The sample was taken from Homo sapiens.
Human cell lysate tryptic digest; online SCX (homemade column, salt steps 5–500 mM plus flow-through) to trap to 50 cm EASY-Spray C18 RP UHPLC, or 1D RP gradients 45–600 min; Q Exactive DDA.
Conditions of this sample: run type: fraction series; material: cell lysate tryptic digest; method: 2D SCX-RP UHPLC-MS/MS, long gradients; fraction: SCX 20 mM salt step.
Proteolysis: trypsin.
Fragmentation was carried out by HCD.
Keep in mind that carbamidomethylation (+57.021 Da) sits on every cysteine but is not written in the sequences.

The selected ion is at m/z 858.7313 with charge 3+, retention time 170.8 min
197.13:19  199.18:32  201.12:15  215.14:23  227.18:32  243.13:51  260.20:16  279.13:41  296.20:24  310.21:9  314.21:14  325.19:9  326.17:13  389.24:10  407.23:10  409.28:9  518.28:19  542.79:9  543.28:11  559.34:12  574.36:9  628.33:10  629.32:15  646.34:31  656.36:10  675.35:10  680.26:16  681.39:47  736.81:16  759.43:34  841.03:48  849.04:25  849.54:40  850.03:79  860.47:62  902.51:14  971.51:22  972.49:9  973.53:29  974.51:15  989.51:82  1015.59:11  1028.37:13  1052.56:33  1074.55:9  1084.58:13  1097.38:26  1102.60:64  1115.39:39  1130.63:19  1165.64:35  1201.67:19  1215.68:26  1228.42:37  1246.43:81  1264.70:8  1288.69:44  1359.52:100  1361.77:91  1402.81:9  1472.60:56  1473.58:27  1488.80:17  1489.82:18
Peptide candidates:
1) [Gln->pyro-Glu]-QESTTDHMDSMLLLETLQEELK, 0.99
Modified residues: cyclisation to pyroglutamate on the N-terminus | Intensity explained: 54% | Cleavages seen: 12 of 21 | Protein match: Small kinetochore-associated protein (KNSTRN, Q9Y448) | Residues: 239-260 | Organism: Homo sapiens | Order not shown by the fragments: Q1-D9, L21-K22
Annotated peaks:
ion	m/z
b12	1359.52
y8	989.51
b11	1246.43
y9	1102.60
y7	860.47
b13	1472.60
int LE	243.13
b10	1115.39
b11-H2O	1228.42
y6	759.43
int LL	227.18
int LL-CO	199.18
y5	646.34
b10-H2O	1097.38
y10	1215.68
int TL	215.14
y8-H2O	971.51
y4	518.28
int TL-H2O	197.13
b12(2+)	680.26
b13(2+)	736.81
y2	260.20
y5-NH3	629.32
b9	1028.37
y9-H2O	1084.58
y9-NH3(2+)	543.28
y3	389.24
y5-H2O	628.33
y8-NH3	972.49
y9-H2O(2+)	542.79